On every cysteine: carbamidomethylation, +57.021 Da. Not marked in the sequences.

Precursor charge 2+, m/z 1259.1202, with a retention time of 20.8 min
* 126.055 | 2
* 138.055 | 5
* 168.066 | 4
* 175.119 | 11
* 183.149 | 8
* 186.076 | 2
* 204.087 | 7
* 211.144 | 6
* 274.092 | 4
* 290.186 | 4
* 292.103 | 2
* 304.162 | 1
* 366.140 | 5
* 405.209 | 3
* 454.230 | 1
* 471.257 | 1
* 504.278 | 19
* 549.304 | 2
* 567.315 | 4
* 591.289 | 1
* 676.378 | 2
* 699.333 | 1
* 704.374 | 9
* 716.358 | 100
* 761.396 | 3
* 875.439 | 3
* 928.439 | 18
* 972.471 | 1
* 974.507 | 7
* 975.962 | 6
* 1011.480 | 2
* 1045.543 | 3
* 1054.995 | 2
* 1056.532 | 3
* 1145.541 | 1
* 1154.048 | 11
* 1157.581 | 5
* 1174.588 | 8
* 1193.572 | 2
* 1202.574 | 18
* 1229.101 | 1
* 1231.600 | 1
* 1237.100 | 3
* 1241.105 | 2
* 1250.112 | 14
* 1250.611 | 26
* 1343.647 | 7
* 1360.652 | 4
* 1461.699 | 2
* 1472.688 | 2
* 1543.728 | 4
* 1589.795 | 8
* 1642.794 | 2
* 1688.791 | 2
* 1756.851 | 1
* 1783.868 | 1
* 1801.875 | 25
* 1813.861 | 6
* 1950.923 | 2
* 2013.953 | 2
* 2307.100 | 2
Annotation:
| m/z | ion |
|---|---|
| 175.12 | y_1 +R |
| 304.16 | y_2 +E |
| 405.21 | y_3 +T |
| 504.28 | y_4 +V |
| 716.36 | y_6 +PD |
| 928.44 | y_8 +PD |
| 1056.53 | y_9 +K |
| 1157.58 | y_10 +T |
| 1343.65 | y_12 +GE |
| 1472.69 | y_13 +E |
| 1543.73 | y_14 +A |
| 1642.79 | y_15 +V |
| 1756.85 | y_16 +N |
| 1813.86 | y_17 +G |
| 1950.92 | y_18 +H |
| 975.96 | y_18 2+ |
| 1011.48 | y_19 2+ +A |
| 1055.00 | y_20 2+ +S |
| 2307.10 | y_22 +PT |
| 1154.05 | y_22 2+ |
| 1202.57 | y_23 2+ +P |
| 211.14 | b_2 +LP |
| 567.32 | b_6 |
| 704.37 | b_7 +H |
| 761.40 | b_8 +G |
| 875.44 | b_9 +N |
| 974.51 | b_10 +V |
| 1045.54 | b_11 +A |
| 1174.59 | b_12 +E |
| 1231.60 | b_13 +G |
| 1360.65 | b_14 +E |
| 1461.70 | b_15 +T |
| 1589.80 | b_16 +K |
| 1801.88 | b_18 +PD |
| 2013.95 | b_20 +PD |
| 699.33 | y_6-NH3 |
| 1145.54 | y_22-NH3 2+ |
| 1193.57 | y_23-H2O 2+ |
| 290.19 | b_3-H2O |
| 549.30 | b_6-H2O |
| 1783.87 | b_18-H2O |
| 183.15 | a_2 |
| 676.38 | a_7 |
| 1250.11 | parent-H2O 2+ |
| 1250.61 | parent-NH3 2+ |
| 454.23 | int(PPTSA) |
| 591.29 | int(PPTSAH) |
Leading candidate: LPPTSAHGNVAEGETKPDPDVTER (confidence 0.99)
PTMs: none; Elemental formula: C106H169N31O40; Theoretical neutral mass: 2516.2143 Da; From protein: Hemopexin (HPX, P02790); Species: Homo sapiens; Stretches of unproven order: P3-T4, P17-D18, P19-D20

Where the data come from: Organism(s): Homo sapiens. The sample: material: blood plasma. Fragmentation was done with HCD.